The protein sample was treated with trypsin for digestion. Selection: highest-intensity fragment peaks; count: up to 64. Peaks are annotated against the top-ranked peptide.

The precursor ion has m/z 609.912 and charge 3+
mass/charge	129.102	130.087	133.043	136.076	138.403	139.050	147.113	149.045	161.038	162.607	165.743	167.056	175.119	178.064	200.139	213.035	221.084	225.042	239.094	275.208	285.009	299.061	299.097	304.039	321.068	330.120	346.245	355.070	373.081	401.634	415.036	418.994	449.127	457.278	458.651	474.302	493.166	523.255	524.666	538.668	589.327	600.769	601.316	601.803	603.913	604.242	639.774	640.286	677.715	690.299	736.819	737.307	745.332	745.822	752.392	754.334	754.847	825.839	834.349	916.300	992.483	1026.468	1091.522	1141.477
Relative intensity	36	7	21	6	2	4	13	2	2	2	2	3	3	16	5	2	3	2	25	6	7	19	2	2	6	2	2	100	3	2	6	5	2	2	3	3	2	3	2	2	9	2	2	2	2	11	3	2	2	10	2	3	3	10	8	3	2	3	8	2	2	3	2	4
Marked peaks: 147.113 y1 +K, 275.208 y2 +K, 346.245 y3 +A, 474.302 y4 +Q, 589.327 y5 +D, 752.392 y6 +Y, 1026.468 y8 +NC(+57.02), 1141.477 y9 +D, 639.774 y10^2 +H, 690.299 y11^2 +T, 754.334 y12^2 +Q, 834.349 y13^2 +C(+57.02), 321.068 b2 +C(+57.02)C(+57.02), 449.127 b3 +Q, 401.634 b6^2 +THD, 916.300 b7 +N, 458.651 b7^2, 538.668 b8^2 +C(+57.02), 677.715 b10^2 +YD, 129.102 y1-H2O, 130.087 y1-NH3, 457.278 y4-NH3, 745.332 y12-H2O^2, 745.822 y12-NH3^2, 825.839 y13-NH3^2, 133.043 a1, 603.913 p-H2O^3, 604.242 p-NH3^3, 136.076 immonium Y
Putative IDs:
1. C(+57.02)C(+57.02)QTHDNC(+57.02)YDQAKK [99%]
Modified residues: carbamidomethylation on C1, carbamidomethylation on C2 and carbamidomethylation on C8
Formula: C71H110N24O27S3
Explained intensity: 44%
Bonds covered: 13 of 13
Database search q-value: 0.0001
Protein: Phospholipase A2 (PLA2G1B, P04054)
Organism: Homo sapiens
Order taken from the database: none